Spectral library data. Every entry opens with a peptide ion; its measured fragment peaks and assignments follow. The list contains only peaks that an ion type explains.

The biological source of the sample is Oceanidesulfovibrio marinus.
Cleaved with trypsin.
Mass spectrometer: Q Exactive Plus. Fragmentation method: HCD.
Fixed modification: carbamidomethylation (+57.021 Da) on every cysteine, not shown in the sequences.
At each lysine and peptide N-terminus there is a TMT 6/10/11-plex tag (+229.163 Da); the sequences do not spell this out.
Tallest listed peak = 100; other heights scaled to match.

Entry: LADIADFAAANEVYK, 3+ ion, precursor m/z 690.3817
102.055 3 immonium E
120.081 100 immonium F
136.076 9 immonium Y
143.082 4 int(AA)
186.087 6 int(AN)
187.071 6 int(AD)
216.098 3 int(NE-CO)
226.082 5 int(NE-H2O)
230.170 15 intact tag
244.092 11 int(NE)
315.129 5 int(ANE)
343.254 3 b1
376.275 39 y1
386.167 3 int(AANE)
529.318 9 b3
539.338 70 y2
638.407 26 y3
642.401 11 b4
713.439 7 b5
767.449 8 y4
828.466 56 b6
864.464 4 y5-NH3
881.492 12 y5
935.502 4 y6-NH3
952.530 5 y6
975.535 9 b7
1006.540 3 y7-NH3
1023.562 3 y7
1046.573 11 b8
1117.607 6 b9
1188.641 3 b10
Posterior probability: 0.99

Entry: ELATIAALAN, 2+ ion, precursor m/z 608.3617
102.055 14 immonium E
133.061 54 y1
187.071 30 y2-NH3
204.097 48 y2
230.170 65 intact tag
626.371 20 b4-H2O
644.381 58 b4
757.464 50 b5
828.499 71 b6
899.539 100 b7
Posterior probability: 0.99